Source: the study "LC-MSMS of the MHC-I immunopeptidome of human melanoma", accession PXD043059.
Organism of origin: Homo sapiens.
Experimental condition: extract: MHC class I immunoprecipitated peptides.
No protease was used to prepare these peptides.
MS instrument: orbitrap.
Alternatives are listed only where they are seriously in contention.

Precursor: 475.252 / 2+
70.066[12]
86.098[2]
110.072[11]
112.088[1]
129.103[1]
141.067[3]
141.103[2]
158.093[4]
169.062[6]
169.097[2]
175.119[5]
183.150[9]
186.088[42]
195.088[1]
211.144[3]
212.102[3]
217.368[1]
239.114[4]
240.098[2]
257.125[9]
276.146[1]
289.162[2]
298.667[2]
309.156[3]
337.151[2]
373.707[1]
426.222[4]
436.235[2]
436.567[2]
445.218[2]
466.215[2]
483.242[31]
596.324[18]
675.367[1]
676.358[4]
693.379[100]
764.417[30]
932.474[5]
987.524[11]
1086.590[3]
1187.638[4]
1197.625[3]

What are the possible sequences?
ANAPIGHNR
Certainty: secure

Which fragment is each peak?
70.066: imm P
86.098: imm L/I
110.072: imm H
112.088: imm R-NH3
141.103: internal AP-CO
158.093: a2
169.062: b2-NH3
169.097: internal AP
175.119: y1
183.150: internal PI-CO
186.088: b2
195.088: internal GH
211.144: internal PI
239.114: b3-H2O
240.098: b3-NH3
257.125: b3
289.162: y2
298.667: y5(2+)
337.151: b4-NH3
426.222: y3
466.215: y4-NH3
483.242: y4
596.324: y5
676.358: y6-NH3
693.379: y6
764.417: y7

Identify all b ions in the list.
b2 and b3.

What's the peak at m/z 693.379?
Assignment for m/z 693.379: y6, i.e. the last 6 residues (PIGHNR), charge 1+.

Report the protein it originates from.
Tyrosinase (TYR, P14679), residues 414 to 422.

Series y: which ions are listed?
y1, y2, y3, y4, y5, y6 and y7.